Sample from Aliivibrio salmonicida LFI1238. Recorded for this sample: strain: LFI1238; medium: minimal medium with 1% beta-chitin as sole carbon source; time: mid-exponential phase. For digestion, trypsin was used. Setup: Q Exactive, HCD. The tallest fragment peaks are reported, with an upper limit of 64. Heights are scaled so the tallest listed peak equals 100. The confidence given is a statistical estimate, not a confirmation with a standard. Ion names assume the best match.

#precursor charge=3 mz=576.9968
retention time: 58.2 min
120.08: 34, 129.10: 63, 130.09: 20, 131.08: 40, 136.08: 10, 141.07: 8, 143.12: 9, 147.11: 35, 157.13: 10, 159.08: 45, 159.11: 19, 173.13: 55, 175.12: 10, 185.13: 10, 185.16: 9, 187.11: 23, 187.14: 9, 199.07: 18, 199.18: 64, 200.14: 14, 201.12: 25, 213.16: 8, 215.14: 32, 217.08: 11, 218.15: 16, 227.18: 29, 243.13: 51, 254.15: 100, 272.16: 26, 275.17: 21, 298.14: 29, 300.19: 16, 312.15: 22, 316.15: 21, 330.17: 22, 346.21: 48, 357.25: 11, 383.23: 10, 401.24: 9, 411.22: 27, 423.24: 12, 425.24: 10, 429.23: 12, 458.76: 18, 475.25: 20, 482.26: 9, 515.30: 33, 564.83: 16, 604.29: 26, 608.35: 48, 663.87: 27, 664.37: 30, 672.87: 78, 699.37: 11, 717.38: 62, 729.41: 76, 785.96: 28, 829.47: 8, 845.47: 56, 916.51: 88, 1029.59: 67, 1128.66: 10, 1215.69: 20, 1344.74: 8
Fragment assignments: 147.11 -> y(1) | 218.15 -> y(2) | 275.17 -> y(3) | 346.21 -> y(4) | 475.25 -> y(5) | 604.29 -> y(6) | 717.38 -> y(7) | 845.47 -> y(8) | 423.24 -> y(8)^2 | 916.51 -> y(9) | 458.76 -> y(9)^2 | 1029.59 -> y(10) | 515.30 -> y(10)^2 | 1128.66 -> y(11) | 564.83 -> y(11)^2 | 1215.69 -> y(12) | 608.35 -> y(12)^2 | 1344.74 -> y(13) | 672.87 -> y(13)^2 | 729.41 -> y(14)^2 | 785.96 -> y(15)^2 | 829.47 -> y(16)^2 | 159.08 -> b(2) | 272.16 -> b(3) | 129.10 -> y(1)-H2O | 130.09 -> y(1)-NH3 | 200.14 -> y(2)-H2O | 201.12 -> y(2)-NH3 | 699.37 -> y(7)-H2O | 663.87 -> y(13)-H2O^2 | 141.07 -> b(2)-H2O | 254.15 -> b(3)-H2O | 131.08 -> a(2) | 157.13 -> LA-CO internal | 159.11 -> SV-CO internal | 185.13 -> LA internal | 185.16 -> VL-CO internal | 187.11 -> SV internal | 199.07 -> ES-H2O internal | 199.18 -> LL-CO internal | 213.16 -> VL internal | 215.14 -> LE-CO internal | 217.08 -> ES internal | 227.18 -> LL internal | 243.13 -> LE internal | 298.14 -> ESV-H2O internal | 300.19 -> SVL internal | 312.15 -> LES-H2O internal | 316.15 -> ESV internal | 330.17 -> LES internal | 429.23 -> LESV internal | 664.37 -> y(13)-H2O^2 M+1
Sequence: ASLLESVLAKLEEAGAK
Posterior probability: 0.99
Mods: none
Precursor error: +1.0 ppm
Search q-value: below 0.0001
Taxon: Aliivibrio salmonicida